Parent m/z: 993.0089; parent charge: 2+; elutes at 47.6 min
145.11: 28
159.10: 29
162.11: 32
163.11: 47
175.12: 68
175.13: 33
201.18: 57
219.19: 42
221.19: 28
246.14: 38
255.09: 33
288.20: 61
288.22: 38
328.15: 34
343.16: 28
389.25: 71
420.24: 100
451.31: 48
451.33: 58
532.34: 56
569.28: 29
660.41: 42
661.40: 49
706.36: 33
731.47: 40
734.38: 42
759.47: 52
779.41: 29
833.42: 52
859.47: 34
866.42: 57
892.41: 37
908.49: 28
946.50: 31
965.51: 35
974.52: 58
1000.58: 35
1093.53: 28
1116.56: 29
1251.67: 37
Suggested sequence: [iTRAQ8plex]-DANEVLMYLGADTLR
Chance of being right: 0.99
Modifications: an iTRAQ 8-plex tag on the N-terminus; Formula: C79[13C]7H141N22[15N]O28S; Theoretical neutral mass: 1984.0242 Da; Error: -10.6 ppm; Bonds covered: 8 of 14; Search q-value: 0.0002; Precursor neutral mass: 1984.003 Da; Residues whose order the peaks leave open: A2-E4, Y8-D12
Marked peaks: 175.12 [y1]; 288.20 [y2]; 343.16 [int(NEV)]; 389.25 [y3]; 420.24 [b1]; 833.42 [b5]; 908.49 [y8]; 946.50 [b6]; 1251.67 [y11]

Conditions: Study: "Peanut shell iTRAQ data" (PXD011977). The sample comes from Arachis hypogaea. Experimental condition: run type: fraction series; material: shell; extract: high-pH reversed-phase peptide fraction; itraq channels: mixed treatment conditions. Protease: trypsin. Source instrument: TripleTOF 5600.